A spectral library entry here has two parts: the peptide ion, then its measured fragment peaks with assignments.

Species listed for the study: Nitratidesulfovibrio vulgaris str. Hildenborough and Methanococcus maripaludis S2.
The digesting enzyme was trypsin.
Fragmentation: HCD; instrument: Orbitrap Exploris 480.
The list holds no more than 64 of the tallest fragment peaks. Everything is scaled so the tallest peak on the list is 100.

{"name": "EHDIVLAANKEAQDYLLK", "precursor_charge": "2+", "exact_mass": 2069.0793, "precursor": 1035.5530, "peaks": [[594.291,100,"b5"],[382.137,94,"b3"],[495.222,91,"b4"],[1027.046,90,"parent-NH3^2"],[1363.729,56,"y12"],[707.375,56,"b6"],[267.110,49,"b2"],[1476.815,49,"y13"],[1292.687,48,"y11"],[1026.552,45,"parent-H2O^2"],[778.413,44,"b7"],[849.437,42],[477.211,35,"b4-H2O"],[850.460,34],[536.347,33,"y4"],[1221.652,32,"y10"],[364.127,32,"b3-H2O"],[576.280,29,"b5-H2O"],[1576.882,28,"y14+i"],[260.198,27,"y2"],[906.458,24,"b16^2+i"],[1575.882,24,"y14"],[903.002,21,"y16^2+i"],[467.226,21,"a4"],[449.216,20],[849.914,19],[979.515,19,"y8"],[373.282,18,"y3"],[249.099,17,"b2-H2O"],[962.493,16,"b17^2"],[905.959,16,"b16^2"],[971.531,15,"y17^2+i"],[902.505,15,"y16^2"],[115.121,15],[129.103,14,"y1-H2O"],[689.367,14,"b6-H2O"],[1018.530,14],[566.297,14,"a5"],[147.113,14,"y1"],[767.882,14,"b14^2"],[1107.610,13,"y9"],[1104.538,12],[651.376,11,"y5"],[1217.620,11],[1028.007,11],[845.491,11,"y15^2+i"],[394.174,10],[136.076,10,"imm. Y"],[1535.766,9,"b14+i"],[844.990,8,"y15^2"],[1534.755,8,"b14"],[760.402,8,"b7-H2O"],[971.030,8,"y17^2"],[835.917,8],[1308.683,8],[1018.038,8],[840.908,8,"b15-NH3^2"],[115.066,7],[110.072,7,"imm. H"],[759.372,7,"b14-NH3^2"],[679.376,7,"a6"],[548.285,7],[1033.507,6],[897.453,6]]}
Certainty: 99%

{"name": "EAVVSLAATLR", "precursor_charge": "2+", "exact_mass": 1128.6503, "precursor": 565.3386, "peaks": [[731.445,100,"y7"],[830.513,62,"y8"],[726.381,52],[129.103,52],[201.088,37,"b2"],[531.327,35,"y5"],[644.412,25,"y6"],[300.156,21,"b3"],[675.858,16],[460.289,14,"y4"],[929.583,14,"y9"],[173.093,12,"a2"],[394.227,10],[282.147,10,"b3-H2O"],[183.077,9,"b2-H2O"],[175.120,8,"y1"],[602.322,8],[717.377,8],[254.151,8],[790.430,7],[171.150,6,"internal VV-CO"],[242.187,5],[389.252,5,"y3"],[353.220,4],[527.289,4],[221.129,4],[381.213,4,"b4-H2O"],[173.129,4,"internal SL-CO"],[468.248,4,"b5-H2O"],[450.237,4],[199.145,3,"internal VV"],[527.620,3],[187.108,3,"internal VS"],[704.370,3],[155.083,3],[713.435,3,"y7-H2O"],[972.479,3],[120.081,3],[559.314,3],[185.165,3],[521.615,3],[383.194,3],[551.802,2],[249.125,2],[461.282,2],[558.979,2],[787.429,2],[110.072,2],[399.226,2,"b4"],[102.056,2,"a1"],[657.339,2],[521.289,2],[371.232,2,"a4"],[230.637,2],[577.314,2],[201.125,2,"internal SL"],[268.168,2],[812.496,2,"y8-H2O"],[733.432,2],[482.265,2],[136.077,2],[272.163,2,"a3"],[387.191,2],[185.129,2,"internal LA"]]}
Certainty: 99%

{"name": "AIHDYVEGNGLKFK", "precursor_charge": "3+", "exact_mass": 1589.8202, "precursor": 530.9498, "peaks": [[256.130,100],[442.210,80],[414.215,79],[276.135,55],[185.093,38],[258.124,29],[129.103,26,"y1-H2O"],[259.108,25],[444.228,21],[157.098,19],[159.092,18],[849.435,17],[600.279,16,"b5"],[521.794,16],[110.072,14,"imm. H"],[120.081,14,"imm. F"],[187.145,14],[218.151,13],[845.475,13],[157.134,12,"a2"],[147.113,11,"y1"],[136.076,11,"imm. Y"],[207.114,10],[238.119,10],[230.130,10],[347.178,10],[185.165,10],[699.354,10,"b6"],[763.449,10,"y7"],[397.190,10],[175.120,9],[102.055,9,"imm. E"],[437.217,8,"b4"],[185.128,8,"b2"],[173.129,8],[290.129,8],[469.577,8,"y12^3"],[513.241,8],[703.863,7,"y12^2"],[746.411,7,"y7-NH3"],[736.348,7],[314.174,7],[686.382,7],[336.180,7],[424.198,7],[592.387,6,"y5"],[215.139,6],[201.124,6],[355.178,6],[892.491,6,"y8"],[294.183,5,"y2"],[732.393,5],[875.460,5,"y8-NH3"],[572.285,5,"a5"],[679.388,5],[213.161,5],[904.515,5],[329.184,5],[322.188,5,"b3"],[637.285,4],[657.260,4],[522.287,4],[844.476,4],[859.480,4]]}
Certainty: 99%

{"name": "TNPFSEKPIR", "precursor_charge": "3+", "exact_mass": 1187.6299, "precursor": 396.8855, "peaks": [[514.355,100],[513.352,80,"y4"],[251.122,51],[257.681,40],[487.278,32,"y8^2"],[104.053,30],[257.180,29,"y4^2"],[729.428,28,"y6"],[129.102,28],[746.454,27],[157.134,26],[175.119,23,"y1"],[576.349,21],[429.247,19],[217.134,17],[385.257,16,"y3"],[438.752,14,"y7^2"],[876.496,14,"y7"],[120.081,13,"imm. F"],[661.427,13],[428.756,13],[675.418,12],[129.066,11],[206.100,11],[331.216,11],[169.134,11],[216.097,10,"b2"],[253.118,9],[260.106,9],[279.117,8],[185.128,8],[337.190,7],[303.215,7],[503.279,7],[149.075,7],[245.129,6],[458.736,6],[218.148,6],[416.299,6],[428.287,5],[466.278,5],[373.730,5],[171.077,5],[874.510,5],[382.739,5],[537.315,5],[331.144,5],[197.128,4],[642.387,4],[298.138,4],[143.117,4],[365.214,4,"y6^2"],[857.472,4],[136.075,4],[325.185,4],[660.410,4],[101.071,4],[201.086,4],[676.407,4],[110.071,4],[183.148,4],[478.268,4,"y8-H2O^2"],[113.034,4],[577.337,4]]}
Certainty: 99%

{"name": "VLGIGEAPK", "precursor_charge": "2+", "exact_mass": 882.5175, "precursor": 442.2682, "peaks": [[671.375,100,"y7"],[709.365,88],[185.166,60,"a2"],[523.300,54],[909.482,50],[638.328,42],[143.118,38],[822.451,33],[219.081,31],[244.167,28,"y2"],[104.053,25],[171.113,23],[501.269,22,"y5"],[784.460,21,"y8"],[213.160,17,"b2"],[520.765,17],[334.108,17],[247.075,17],[316.097,16],[455.247,14],[578.277,13],[613.799,13],[173.129,13],[171.077,12],[360.237,12],[581.273,11],[315.204,10,"y3"],[270.182,10,"b3"],[405.147,10],[387.135,9],[187.072,9],[201.124,9],[286.140,8],[395.204,8],[510.231,8],[411.728,7],[429.180,7],[781.382,6],[355.185,5],[314.154,5],[691.357,5],[614.335,5],[258.110,5,"internal GEA"],[692.346,4],[159.077,4],[147.114,4,"y1"],[129.103,4,"y1-H2O"],[694.356,4],[621.302,4],[369.178,4],[136.076,4],[262.154,4],[400.220,4],[387.190,4],[518.230,4],[428.215,4],[226.156,3,"y2-H2O"],[141.067,3],[318.112,3],[763.393,3],[446.239,3],[201.070,3],[506.275,3],[620.310,3]]}
Certainty: 99%